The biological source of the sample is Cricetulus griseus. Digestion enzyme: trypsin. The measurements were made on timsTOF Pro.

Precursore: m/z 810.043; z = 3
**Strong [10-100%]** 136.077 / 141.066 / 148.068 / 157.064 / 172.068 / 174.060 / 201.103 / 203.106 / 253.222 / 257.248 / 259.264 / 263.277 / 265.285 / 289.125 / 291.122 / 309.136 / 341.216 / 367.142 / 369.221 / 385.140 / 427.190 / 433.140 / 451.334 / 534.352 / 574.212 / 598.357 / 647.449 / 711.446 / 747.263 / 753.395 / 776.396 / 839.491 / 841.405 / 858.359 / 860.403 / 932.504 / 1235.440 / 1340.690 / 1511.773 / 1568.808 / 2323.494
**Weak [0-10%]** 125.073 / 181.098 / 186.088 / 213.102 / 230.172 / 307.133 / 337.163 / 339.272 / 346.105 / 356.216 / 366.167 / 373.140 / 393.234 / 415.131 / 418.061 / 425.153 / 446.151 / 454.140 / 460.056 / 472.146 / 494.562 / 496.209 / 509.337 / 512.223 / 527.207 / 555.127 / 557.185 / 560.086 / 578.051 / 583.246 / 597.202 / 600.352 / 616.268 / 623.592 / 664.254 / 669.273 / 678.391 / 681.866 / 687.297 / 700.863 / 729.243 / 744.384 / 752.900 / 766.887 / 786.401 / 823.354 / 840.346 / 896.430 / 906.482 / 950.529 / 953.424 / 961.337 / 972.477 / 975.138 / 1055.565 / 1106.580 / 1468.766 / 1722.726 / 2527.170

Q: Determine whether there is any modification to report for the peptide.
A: Yes. On the peptide: acetylation on the N-terminus, oxidation on M20 and a TMTpro tag on K21.

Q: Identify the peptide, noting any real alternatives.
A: [+42.0106]-MDGSGEQLGGGGPTSSEQIM[+15.9949]K[+304.2071] (99%)

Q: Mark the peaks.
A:
598.357 y2
711.446 y3
839.491 y4
1055.565 y6
1340.690 y9
1511.773 y12
1568.808 y13
174.060 b1
346.105 b3
433.140 b4
747.263 b7
950.529 y5-H2O
776.396 y13-NH3^2
415.131 b4-H2O
472.146 b5-H2O
729.243 b7-H2O

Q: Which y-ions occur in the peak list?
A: y2, y3, y4, y6, y9, y12 and y13.

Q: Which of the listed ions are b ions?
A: b1, b3, b4 and b7.

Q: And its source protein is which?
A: Apoptosis regulator BAX (Bax, A1E3K3), residues 1 to 21.

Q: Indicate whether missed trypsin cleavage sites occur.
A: None were missed.